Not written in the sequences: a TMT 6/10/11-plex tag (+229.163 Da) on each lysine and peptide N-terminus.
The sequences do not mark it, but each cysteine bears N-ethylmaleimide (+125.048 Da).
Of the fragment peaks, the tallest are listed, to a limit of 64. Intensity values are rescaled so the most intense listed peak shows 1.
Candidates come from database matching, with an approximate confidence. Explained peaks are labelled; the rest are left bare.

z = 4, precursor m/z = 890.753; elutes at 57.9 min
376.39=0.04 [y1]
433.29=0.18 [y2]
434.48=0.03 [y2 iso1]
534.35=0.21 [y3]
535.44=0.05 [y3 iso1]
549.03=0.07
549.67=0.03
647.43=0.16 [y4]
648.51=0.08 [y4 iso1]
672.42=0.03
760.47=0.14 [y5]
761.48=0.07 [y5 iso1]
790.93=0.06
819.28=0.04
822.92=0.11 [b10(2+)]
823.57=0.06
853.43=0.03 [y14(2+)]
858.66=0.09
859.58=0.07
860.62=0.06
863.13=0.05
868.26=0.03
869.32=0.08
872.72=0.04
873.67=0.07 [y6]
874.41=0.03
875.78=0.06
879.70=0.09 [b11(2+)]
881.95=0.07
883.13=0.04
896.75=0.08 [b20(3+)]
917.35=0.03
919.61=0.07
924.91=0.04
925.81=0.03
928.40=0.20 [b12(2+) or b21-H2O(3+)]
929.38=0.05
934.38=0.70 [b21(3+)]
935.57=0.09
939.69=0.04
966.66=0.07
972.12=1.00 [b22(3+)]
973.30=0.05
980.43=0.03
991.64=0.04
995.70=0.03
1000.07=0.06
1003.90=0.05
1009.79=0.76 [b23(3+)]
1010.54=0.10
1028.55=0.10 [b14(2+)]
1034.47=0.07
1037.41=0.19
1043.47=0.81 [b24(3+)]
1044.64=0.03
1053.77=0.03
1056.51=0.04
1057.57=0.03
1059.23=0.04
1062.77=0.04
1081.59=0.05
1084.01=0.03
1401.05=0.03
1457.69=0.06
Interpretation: IREESNTKIDLPAENSNSETIIITGK
Confidence: 0.99
Could also be: none in contention
Modified residues: only the fixed ones | Share of listed intensity explained: 68% | Bonds covered: 10 of 25 | Protein match: Vigilin (Hdlbp, Q8VDJ3) | Taxon: Mus musculus | Precursor neutral mass: 3558.983 Da

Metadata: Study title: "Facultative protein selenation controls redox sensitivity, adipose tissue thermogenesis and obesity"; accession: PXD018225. Sample from Mus musculus. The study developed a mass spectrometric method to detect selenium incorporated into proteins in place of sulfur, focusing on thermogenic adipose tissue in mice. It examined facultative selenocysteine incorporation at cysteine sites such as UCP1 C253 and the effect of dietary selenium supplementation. Digestion protease: trypsin. Instrument = LTQ Orbitrap Velos; fragmentation = CID. The fragment scans are low resolution (about ±0.5 m/z).